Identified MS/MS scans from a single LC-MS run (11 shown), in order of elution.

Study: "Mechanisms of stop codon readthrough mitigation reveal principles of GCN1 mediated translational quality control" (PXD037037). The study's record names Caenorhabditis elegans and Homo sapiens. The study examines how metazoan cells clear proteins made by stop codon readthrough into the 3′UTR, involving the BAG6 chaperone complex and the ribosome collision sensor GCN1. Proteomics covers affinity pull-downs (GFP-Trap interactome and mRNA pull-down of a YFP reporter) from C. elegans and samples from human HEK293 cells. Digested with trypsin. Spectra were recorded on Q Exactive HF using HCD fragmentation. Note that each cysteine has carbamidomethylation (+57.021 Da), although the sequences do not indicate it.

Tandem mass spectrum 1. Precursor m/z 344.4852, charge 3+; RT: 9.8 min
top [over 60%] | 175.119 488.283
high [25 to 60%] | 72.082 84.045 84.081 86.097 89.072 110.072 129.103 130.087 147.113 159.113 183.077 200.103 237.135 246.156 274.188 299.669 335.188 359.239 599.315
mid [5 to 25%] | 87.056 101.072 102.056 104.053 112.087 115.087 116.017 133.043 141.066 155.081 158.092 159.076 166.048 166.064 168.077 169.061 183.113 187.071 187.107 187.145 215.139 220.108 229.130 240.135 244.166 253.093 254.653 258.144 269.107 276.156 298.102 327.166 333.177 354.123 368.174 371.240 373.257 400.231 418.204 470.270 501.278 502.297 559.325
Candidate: VHMGNCGEK
Confidence: confident
Fragment ions: 72.082 is V immonium; 84.045 is E-18 immonium; 84.081 is K-17 immonium; 87.056 is N immonium; 102.056 is E immonium; 104.053 is M immonium; 110.072 is H immonium; 129.103 is y1-18; 130.087 is y1-17; 133.043 is C(cam) immonium; 147.113 is y1; 237.135 is b2; 258.144 is y2-18; 276.156 is y2; 333.177 is y3; 368.174 is b3

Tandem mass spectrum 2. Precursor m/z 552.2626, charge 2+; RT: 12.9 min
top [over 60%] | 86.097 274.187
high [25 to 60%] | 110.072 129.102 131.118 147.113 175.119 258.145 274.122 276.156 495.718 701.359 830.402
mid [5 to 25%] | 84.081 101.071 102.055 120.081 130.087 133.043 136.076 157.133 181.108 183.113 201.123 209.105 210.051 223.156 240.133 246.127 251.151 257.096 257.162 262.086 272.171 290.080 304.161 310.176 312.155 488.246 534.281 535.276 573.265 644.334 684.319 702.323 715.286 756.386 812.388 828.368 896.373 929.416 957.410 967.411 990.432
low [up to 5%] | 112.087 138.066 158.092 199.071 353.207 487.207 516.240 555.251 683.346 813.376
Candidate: LCEGPRDEK
Confidence: confident
Fragment ions: 84.081 is K-17 immonium; 86.097 is L/I immonium; 102.055 is E immonium; 112.087 is R-17 immonium; 129.102 is y1-18; 130.087 is y1-17; 133.043 is C(cam) immonium; 147.113 is y1; 246.127 is a2; 258.145 is y2-18; 262.086 is internal CE-28; 274.122 is b2; 276.156 is y2; 290.080 is internal CE; 487.207 is y8-17^2; 495.718 is y8^2; 644.334 is y5; 683.346 is y6-18; 701.359 is y6; 812.388 is y7-18; 813.376 is y7-17; 828.368 is b7; 830.402 is y7; 929.416 is a8; 957.410 is b8; 990.432 is y8

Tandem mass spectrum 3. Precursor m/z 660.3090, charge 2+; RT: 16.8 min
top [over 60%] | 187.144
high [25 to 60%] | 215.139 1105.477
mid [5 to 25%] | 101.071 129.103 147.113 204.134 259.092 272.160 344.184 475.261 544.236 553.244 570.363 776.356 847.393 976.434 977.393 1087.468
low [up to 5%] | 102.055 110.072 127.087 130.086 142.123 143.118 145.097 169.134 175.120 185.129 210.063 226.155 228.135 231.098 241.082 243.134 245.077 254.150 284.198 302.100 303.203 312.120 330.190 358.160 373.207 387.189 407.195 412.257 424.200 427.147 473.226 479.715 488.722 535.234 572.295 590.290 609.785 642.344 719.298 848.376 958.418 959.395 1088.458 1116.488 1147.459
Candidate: TIEEADADRDGK
Confidence: confident
Fragment ions: 102.055 is E immonium; 129.103 is y1-18; 130.086 is y1-17; 147.113 is y1; 187.144 is a2; 204.134 is y2; 215.139 is b2; 231.098 is internal EE-28; 241.082 is internal EE-18; 243.134 is internal IE; 259.092 is internal EE; 302.100 is internal DAD; 344.184 is b3; 424.200 is y8^2; 473.226 is b4; 475.261 is y4; 479.715 is y9-18^2; 488.722 is y9^2; 544.236 is y10-18^2; 553.244 is y10^2; 590.290 is y5; 609.785 is y11^2; 776.356 is y7; 847.393 is y8; 958.418 is y9-18; 976.434 is y9; 1087.468 is y10-18; 1088.458 is y10-17; 1105.477 is y10; 1116.488 is b10

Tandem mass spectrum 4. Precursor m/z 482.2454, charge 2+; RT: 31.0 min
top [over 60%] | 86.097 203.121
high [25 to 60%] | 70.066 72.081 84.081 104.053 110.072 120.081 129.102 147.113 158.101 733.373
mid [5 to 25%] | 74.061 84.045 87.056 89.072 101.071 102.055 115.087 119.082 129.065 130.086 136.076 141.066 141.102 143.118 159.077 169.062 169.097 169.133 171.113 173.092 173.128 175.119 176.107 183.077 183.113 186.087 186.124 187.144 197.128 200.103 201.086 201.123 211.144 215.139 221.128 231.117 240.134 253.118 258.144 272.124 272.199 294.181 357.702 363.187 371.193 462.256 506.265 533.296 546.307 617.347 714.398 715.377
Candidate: MVAEAVSEK
Confidence: confident
Fragment ions: 72.081 is V immonium; 84.045 is E-18 immonium; 84.081 is K-17 immonium; 102.055 is E immonium; 104.053 is M immonium; 129.102 is y1-18; 130.086 is y1-17; 147.113 is y1; 203.121 is a2; 231.117 is b2; 258.144 is y2-18; 272.124 is internal AEA; 363.187 is y3; 371.193 is internal VAEA; 462.256 is y4; 533.296 is y5; 733.373 is y7

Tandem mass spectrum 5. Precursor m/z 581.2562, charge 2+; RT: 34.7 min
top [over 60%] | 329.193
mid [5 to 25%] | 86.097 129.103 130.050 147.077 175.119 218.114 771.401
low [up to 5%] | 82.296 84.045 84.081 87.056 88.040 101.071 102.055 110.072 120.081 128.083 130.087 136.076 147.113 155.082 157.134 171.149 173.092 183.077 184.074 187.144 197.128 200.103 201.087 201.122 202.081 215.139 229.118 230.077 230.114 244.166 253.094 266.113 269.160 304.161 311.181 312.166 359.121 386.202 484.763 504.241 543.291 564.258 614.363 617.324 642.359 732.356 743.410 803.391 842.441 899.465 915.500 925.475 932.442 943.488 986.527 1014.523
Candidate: NDEADLAEER
Confidence: fairly confident
Fragment ions: 84.045 is E-18 immonium; 86.097 is L/I immonium; 87.056 is a1; 88.040 is D immonium; 102.055 is E immonium; 175.119 is y1; 202.081 is a2; 230.077 is b2; 304.161 is y2; 359.121 is b3; 504.241 is y4; 617.324 is y5; 732.356 is y6; 803.391 is y7; 932.442 is y8

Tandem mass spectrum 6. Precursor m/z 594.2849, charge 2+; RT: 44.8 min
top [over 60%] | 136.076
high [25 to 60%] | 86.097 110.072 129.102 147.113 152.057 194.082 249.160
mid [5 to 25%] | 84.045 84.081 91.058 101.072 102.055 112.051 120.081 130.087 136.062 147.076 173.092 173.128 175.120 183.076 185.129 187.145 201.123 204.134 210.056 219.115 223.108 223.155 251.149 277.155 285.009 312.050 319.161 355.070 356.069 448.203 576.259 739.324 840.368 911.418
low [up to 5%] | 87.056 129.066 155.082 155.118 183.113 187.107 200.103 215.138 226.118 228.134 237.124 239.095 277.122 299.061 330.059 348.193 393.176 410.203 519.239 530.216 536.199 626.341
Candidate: YLATYGAEDGK
Confidence: confident
Fragment ions: 84.045 is E-18 immonium; 84.081 is K-17 immonium; 86.097 is L/I immonium; 101.072 is internal GA-28; 102.055 is E immonium; 129.066 is internal GA; 129.102 is y1-18; 130.087 is y1-17; 136.076 is Y immonium; 147.113 is y1; 155.082 is internal AT-18; 173.092 is internal AT; 185.129 is internal LA; 187.107 is y2-17; 204.134 is y2; 249.160 is a2; 277.155 is b2; 319.161 is y3; 348.193 is b3; 393.176 is internal ATYG; 448.203 is y4; 519.239 is y5; 576.259 is y6; 739.324 is y7; 840.368 is y8; 911.418 is y9

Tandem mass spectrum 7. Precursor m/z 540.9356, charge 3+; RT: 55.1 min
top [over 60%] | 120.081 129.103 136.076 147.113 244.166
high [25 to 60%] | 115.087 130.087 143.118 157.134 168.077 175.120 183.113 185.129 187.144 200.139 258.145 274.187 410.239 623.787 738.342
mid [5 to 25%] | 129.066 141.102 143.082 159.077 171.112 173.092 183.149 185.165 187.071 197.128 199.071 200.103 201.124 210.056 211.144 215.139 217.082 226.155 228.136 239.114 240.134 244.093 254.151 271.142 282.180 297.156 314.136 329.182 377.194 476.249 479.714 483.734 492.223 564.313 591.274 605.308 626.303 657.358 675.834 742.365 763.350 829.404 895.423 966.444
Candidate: AAQVDAVHSHLDAMR
Confidence: confident
Fragment ions: 115.087 is a2; 143.082 is b2; 175.120 is y1; 271.142 is b3; 377.194 is y3; 483.734 is y8^2; 492.223 is y4; 605.308 is y5; 626.303 is y11^2; 675.834 is y12^2; 742.365 is y6; 829.404 is y7; 966.444 is y8

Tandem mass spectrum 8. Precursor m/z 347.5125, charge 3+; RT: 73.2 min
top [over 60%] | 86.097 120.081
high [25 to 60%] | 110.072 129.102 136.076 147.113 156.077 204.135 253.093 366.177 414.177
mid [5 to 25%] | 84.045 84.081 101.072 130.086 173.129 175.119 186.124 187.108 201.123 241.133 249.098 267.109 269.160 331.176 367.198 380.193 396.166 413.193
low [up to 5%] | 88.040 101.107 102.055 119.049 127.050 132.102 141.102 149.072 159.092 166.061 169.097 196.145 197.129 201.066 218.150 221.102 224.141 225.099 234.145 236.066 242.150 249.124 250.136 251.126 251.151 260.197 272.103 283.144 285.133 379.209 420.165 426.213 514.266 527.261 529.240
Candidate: EHFIFYGK
Confidence: confident
Fragment ions: 84.045 is E-18 immonium; 84.081 is K-17 immonium; 86.097 is L/I immonium; 101.107 is K immonium; 102.055 is a1; 110.072 is H immonium; 120.081 is F immonium; 129.102 is y1-18; 130.086 is y1-17; 136.076 is Y immonium; 147.113 is y1; 186.124 is y2-18; 187.108 is y2-17; 204.135 is y2; 249.098 is b2-18; 249.124 is y4-17^2; 267.109 is b2; 285.133 is internal HF; 367.198 is y3; 396.166 is b3-18; 414.177 is b3; 514.266 is y4; 527.261 is b4

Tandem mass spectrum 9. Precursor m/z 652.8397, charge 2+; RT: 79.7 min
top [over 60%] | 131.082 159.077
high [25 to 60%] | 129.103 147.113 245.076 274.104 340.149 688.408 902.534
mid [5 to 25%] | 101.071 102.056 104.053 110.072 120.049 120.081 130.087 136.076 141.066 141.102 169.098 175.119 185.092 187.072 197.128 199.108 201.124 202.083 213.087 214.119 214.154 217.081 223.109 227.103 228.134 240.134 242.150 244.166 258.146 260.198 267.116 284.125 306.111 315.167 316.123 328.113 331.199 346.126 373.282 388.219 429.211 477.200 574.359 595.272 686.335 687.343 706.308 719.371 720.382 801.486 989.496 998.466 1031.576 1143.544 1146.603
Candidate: SADETLNSNLLK
Confidence: confident
Fragment ions: 102.056 is E immonium; 129.103 is y1-18; 130.087 is y1-17; 131.082 is a2; 141.066 is b2-18; 147.113 is y1; 159.077 is b2; 187.072 is internal AD; 202.083 is internal NS; 217.081 is internal DE-28; 228.134 is internal LN; 245.076 is internal DE; 260.198 is y2; 274.104 is b3; 315.167 is internal LNS; 316.123 is internal NSN; 328.113 is internal DET-18; 346.126 is internal DET; 373.282 is y3; 429.211 is internal LNSN; 574.359 is y5; 801.486 is y7; 902.534 is y8; 1031.576 is y9; 1146.603 is y10

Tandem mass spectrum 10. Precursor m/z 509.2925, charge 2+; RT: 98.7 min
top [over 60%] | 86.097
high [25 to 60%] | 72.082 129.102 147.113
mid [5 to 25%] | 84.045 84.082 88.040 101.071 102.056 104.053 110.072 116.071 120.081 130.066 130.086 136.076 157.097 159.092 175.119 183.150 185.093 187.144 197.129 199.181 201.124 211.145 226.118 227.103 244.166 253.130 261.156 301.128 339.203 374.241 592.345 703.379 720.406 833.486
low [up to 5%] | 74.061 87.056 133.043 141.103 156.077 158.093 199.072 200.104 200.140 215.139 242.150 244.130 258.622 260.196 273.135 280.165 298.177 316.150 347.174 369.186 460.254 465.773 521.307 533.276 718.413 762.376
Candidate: SPIQAFLNK
Confidence: confident
Fragment ions: 84.045 is Q-17 immonium; 84.082 is K-17 immonium; 86.097 is L/I immonium; 87.056 is N immonium; 101.071 is Q immonium; 120.081 is F immonium; 129.102 is y1-18; 130.086 is y1-17; 147.113 is y1; 157.097 is a2; 183.150 is internal PI-28; 185.093 is b2; 200.104 is internal QA; 211.145 is internal PI; 242.150 is internal IQ; 244.130 is y2-17; 261.156 is y2; 280.165 is b3-18; 298.177 is b3; 339.203 is internal PIQ; 347.174 is internal QAF; 374.241 is y3; 460.254 is internal IQAF; 465.773 is y8^2; 521.307 is y4; 592.345 is y5; 703.379 is y6-17; 720.406 is y6; 833.486 is y7

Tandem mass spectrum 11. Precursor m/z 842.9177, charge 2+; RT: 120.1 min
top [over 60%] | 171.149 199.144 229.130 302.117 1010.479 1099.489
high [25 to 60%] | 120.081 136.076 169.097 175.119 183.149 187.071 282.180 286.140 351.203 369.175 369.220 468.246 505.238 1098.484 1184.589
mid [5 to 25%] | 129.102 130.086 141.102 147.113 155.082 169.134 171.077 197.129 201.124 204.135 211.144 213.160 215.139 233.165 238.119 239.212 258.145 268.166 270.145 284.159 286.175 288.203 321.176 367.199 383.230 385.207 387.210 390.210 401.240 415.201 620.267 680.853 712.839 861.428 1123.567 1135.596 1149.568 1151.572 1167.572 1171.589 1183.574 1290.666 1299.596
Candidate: LFPGM(+15.99)LPSTFQESSK
Confidence: fairly confident
Fragment ions: 120.081 is F immonium; 129.102 is y1-18; 130.086 is y1-17; 147.113 is y1; 233.165 is a2; 321.176 is y3; 712.839 is y13^2; 1010.479 is y9; 1123.567 is y10